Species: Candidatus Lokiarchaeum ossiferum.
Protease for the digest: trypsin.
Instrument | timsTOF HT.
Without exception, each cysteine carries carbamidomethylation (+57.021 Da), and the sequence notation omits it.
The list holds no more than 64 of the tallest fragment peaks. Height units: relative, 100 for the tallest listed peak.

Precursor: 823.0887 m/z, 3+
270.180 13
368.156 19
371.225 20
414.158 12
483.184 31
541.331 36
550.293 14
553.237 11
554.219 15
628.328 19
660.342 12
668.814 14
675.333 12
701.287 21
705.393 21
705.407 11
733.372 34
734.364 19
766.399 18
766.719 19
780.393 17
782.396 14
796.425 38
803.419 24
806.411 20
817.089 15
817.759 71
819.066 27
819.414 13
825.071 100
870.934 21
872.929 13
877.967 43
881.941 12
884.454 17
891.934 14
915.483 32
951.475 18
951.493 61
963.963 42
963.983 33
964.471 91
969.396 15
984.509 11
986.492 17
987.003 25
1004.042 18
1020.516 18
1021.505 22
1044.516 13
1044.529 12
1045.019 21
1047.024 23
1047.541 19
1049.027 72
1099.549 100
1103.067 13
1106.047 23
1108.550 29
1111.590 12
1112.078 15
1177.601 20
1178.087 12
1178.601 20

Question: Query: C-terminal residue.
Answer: Lysine, written K.

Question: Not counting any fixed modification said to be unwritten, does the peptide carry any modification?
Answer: No modification to report.

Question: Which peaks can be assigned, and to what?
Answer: y19(2+) at 1099.549, y16(2+) 13C at 964.471, y18(2+) at 1049.027, y16(2+) at 963.963, b6 at 541.331, y13-H2O(2+) at 733.372, y8-H2O at 915.483, y15(2+) at 870.934, y6 at 705.393, b4 at 371.225, y21(2+) at 1177.601, y14(2+) at 806.411, y11(2+) at 628.328, y17(2+) at 1020.516, p-H2O(3+) at 817.089, b16-H2O(2+) at 872.929, b3 at 270.180, b12(2+) at 675.333, b16(2+) at 881.941, b9 at 984.509

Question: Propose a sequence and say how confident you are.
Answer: LGVTGLWEQIDHQGLDPYNIAK, 0.99

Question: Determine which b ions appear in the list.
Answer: b3, b4, b6, b9, b12 and b16.

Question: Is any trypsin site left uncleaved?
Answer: None were missed.

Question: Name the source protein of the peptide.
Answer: 1-deoxy-D-xylulose-5-phosphate synthase (NEF87_004248, A0ABY6HWR4), residues 610 to 631.

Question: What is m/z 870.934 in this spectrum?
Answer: The ion y15(2+) gives the peak at m/z 870.934; it corresponds to the last 15 residues (EQIDHQGLDPYNIAK), charge 2+.